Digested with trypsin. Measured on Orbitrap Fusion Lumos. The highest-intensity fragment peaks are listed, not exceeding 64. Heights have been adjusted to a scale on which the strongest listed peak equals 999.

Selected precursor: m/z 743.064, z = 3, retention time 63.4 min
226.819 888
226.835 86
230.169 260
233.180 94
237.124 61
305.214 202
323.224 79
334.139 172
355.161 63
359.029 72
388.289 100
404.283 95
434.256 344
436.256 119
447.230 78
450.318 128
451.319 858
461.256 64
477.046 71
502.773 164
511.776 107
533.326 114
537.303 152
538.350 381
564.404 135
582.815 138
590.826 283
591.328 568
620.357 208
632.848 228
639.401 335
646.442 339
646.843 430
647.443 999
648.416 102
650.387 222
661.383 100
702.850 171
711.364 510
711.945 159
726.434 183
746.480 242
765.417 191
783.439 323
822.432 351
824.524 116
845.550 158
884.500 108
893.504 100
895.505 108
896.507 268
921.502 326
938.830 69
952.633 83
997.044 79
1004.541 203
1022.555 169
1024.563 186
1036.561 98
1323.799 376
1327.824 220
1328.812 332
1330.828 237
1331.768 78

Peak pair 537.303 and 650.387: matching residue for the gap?
The interval measures 113.084 and matches leucine or isoleucine (L/I), residue mass 113.084.

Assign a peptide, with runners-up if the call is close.
(+304.21)-MTLN(+0.98)GVTYSATGSTSK(+304.21)
Certainty: 0.99

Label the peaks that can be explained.
y1 (451.319); y2 (538.350); b5 (822.432); y3 (639.401); b6 (921.502); b3 (650.387); b7-H2O (1004.541); tag ion (305.214); b4 (765.417); y8-H2O (1024.563); y4 (726.434); b7 (1022.555); b2 (537.303); b1 (436.256); y6 (884.500); a6 (893.504)

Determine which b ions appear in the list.
b1, b2, b3, b4, b5, b6 and b7.

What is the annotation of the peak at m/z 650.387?
For m/z 650.387, the assignment is b3: the first 3 residues (MTL), charge 1+.

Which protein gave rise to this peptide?
Outer membrane protein beta-barrel domain-containing protein (Bd3061, Q6MIT7), residues 91 to 106.